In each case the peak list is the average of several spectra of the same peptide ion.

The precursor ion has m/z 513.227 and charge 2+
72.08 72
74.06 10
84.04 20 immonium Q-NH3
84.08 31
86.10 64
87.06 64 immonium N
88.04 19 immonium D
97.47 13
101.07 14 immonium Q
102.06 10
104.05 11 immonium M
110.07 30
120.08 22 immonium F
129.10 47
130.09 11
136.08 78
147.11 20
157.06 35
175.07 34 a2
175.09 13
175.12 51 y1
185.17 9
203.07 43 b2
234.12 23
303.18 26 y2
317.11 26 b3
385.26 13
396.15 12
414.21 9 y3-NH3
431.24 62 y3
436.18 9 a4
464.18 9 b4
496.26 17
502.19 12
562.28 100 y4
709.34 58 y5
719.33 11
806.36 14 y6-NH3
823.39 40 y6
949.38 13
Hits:
1) SDNFMQQR (almost certain)
From protein: Outer membrane porin C (ompC, P06996) | Protein positions: 138-145 | Order not fixed by the main ion series: S1-D2

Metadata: The sample under study is from Escherichia coli. Dissociation method: HCD.